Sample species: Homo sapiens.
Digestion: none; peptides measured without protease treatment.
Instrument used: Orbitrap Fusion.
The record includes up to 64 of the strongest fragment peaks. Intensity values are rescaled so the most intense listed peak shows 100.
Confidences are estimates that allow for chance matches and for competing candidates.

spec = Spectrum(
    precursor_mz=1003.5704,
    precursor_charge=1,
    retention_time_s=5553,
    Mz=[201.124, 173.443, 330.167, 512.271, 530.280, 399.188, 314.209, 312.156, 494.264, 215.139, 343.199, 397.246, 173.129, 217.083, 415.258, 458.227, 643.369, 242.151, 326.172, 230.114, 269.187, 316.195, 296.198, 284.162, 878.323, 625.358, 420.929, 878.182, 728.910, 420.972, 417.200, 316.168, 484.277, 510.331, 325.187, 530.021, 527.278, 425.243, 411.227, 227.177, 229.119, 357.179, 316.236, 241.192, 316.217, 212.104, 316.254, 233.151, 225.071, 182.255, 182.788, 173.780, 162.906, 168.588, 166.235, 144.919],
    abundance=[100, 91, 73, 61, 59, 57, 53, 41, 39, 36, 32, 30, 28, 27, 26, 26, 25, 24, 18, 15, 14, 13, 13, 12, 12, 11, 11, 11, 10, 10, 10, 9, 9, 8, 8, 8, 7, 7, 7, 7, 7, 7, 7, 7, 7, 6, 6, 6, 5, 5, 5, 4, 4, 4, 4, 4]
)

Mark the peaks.
| m/z | ion |
|---|---|
| 173.129 | a2 |
| 201.124 | b2 |
| 215.139 | y2-H2O |
| 233.151 | y2 |
| 312.156 | ITD-H2O internal |
| 314.209 | b3 |
| 330.167 | ITD internal |
| 343.199 | y3-H2O |
| 357.179 | DLQ internal |
| 397.246 | b4-H2O |
| 415.258 | b4 |
| 458.227 | TDLQ internal |
| 512.271 | b5-H2O |
| 530.280 | b5 |
| 625.358 | b6-H2O |
| 643.369 | b6 |

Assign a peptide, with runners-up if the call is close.
SLITDLQTI 0.99

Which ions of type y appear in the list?
y2.

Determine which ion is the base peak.
The peak at m/z 201.124 is assigned to b2, which represents the first 2 residues (SL), charge 1+.

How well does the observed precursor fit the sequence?
By calculation the m/z is 1003.5670, which means an error of +3.4 ppm.